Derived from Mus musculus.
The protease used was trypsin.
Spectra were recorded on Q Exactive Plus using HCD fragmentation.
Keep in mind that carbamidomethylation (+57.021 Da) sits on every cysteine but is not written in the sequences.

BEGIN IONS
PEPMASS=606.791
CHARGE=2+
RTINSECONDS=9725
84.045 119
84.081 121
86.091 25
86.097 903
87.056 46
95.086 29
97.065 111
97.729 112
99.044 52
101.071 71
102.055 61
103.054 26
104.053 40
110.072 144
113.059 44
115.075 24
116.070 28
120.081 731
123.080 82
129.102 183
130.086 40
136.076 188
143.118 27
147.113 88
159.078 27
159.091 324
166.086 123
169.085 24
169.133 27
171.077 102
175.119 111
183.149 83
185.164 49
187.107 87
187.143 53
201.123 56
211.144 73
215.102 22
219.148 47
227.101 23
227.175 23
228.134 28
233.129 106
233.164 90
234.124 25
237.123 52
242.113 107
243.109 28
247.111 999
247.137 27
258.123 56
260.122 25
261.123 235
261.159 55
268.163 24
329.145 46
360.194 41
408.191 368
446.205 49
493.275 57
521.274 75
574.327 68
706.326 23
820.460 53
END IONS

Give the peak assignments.
247.111: y2 | 360.194: y3 | 260.122: b3 | 446.205: b4 | 706.326: b6 | 171.077: b2-H2O | 242.113: b3-H2O | 183.149: internal-LP-CO | 211.144: internal-LP | 233.129: internal-PY-CO | 233.164: internal-FL-CO | 258.123: internal-AW | 261.123: internal-PY | 261.159: internal-FL | 408.191: internal-PYF | 521.274: internal-PYFL | 86.097: imm. L/I | 104.053: imm. M | 120.081: imm. F | 136.076: imm. Y | 159.091: imm. W

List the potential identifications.
STAWPYFLPM
Assignment confidence: very strong

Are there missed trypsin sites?
Missed cleavages: none.

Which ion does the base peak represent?
Assignment for m/z 247.111: y2, i.e. the last 2 residues (PM), charge 1+.

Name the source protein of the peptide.
V-type proton ATPase subunit H (Atp6v1h, Q8BVE3), residues 120 to 129.